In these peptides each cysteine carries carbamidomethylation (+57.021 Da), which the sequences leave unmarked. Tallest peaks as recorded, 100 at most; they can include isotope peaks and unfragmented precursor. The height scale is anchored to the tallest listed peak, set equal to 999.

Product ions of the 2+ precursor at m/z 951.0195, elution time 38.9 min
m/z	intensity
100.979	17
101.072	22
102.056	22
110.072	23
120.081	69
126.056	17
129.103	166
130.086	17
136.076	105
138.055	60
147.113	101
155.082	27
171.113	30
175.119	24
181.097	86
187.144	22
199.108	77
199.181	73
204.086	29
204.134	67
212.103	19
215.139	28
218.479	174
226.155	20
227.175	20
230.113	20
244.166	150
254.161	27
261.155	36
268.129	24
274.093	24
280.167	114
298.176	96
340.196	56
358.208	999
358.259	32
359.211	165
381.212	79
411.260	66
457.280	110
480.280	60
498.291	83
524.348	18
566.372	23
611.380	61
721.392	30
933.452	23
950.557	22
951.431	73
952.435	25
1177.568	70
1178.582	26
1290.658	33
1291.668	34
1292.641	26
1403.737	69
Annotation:
| m/z | ion |
|---|---|
| 147.113 | y1 |
| 204.134 | y2 |
| 261.155 | y3 |
| 358.208 | y4 |
| 457.280 | y5 |
| 721.392 | y7 |
| 1177.568 | y11 |
| 1290.658 | y12 |
| 1403.737 | y13 |
| 298.176 | b3 |
| 498.291 | b5 |
| 611.380 | b6 |
| 129.103 | y1-H2O |
| 130.086 | y1-NH3 |
| 340.196 | y4-H2O |
| 280.167 | b3-H2O |
| 381.212 | b4-H2O |
| 480.280 | b5-H2O |
| 155.082 | int PG |
| 171.113 | int PT-CO |
| 181.097 | int PT-H2O |
| 199.108 | int PT |
| 199.181 | int IL-CO |
| 212.103 | int PGG |
| 227.175 | int IL |
| 411.260 | int PTVI |
| 101.072 | immonium Q |
| 136.076 | immonium Y |
| 359.211 | y4 isotope |
| 1178.582 | y11 isotope |
| 1291.668 | y12 isotope |
Leading candidate: LSPTVILDNQVTYVPGGK
Chance of being right: 99%
Chemical formula: C86H141N21O27
Precursor error: -3.2 ppm
Share of listed intensity explained: 75%
Bonds covered: 10 of 17
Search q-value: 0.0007
Species: Homo sapiens
Precursor neutral mass: 1900.024 Da
Order not shown by the fragments: L1-P3, T4-V5, D8-V11, T12-Y13

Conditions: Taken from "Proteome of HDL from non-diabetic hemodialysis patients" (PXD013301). Sample origin: Homo sapiens. The study characterises the protein composition of HDL particles isolated from plasma of non-diabetic hemodialysis patients and compares it with HDL from healthy potential kidney donors. Label-free quantification identifies HDL proteins that are more or less abundant in hemodialysis patients. Proteins were subjected to digestion with trypsin. The peptides were measured on Q Exactive.